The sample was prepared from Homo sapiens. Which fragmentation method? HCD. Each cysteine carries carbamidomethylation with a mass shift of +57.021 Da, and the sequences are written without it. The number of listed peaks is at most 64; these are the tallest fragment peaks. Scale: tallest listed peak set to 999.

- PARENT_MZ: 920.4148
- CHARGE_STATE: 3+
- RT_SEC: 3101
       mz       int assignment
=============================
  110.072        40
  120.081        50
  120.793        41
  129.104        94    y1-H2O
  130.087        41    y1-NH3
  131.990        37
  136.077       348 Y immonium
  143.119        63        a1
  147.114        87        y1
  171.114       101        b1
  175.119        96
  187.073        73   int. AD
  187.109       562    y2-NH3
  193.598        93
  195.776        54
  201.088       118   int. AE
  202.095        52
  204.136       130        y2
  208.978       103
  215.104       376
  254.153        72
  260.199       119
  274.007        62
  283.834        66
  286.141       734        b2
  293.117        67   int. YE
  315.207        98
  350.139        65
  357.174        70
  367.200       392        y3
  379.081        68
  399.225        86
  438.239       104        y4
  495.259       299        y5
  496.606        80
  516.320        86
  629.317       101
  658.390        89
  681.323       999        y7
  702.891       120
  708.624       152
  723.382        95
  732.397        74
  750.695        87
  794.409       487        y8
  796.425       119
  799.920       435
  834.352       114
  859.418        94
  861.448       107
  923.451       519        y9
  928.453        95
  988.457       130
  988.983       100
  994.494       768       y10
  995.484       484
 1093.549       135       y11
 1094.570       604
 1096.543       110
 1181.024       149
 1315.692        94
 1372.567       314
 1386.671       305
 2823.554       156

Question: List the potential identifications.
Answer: [+42.0106]-KDGLCRADQQYECVAEIGEGAYGK (0.85) or [+42.0106]-KDLGCRADQQYECVAEIGEGAYGK (0.05)

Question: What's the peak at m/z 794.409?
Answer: m/z 794.409: y8, the last 8 residues (IGEGAYGK), charge 1+.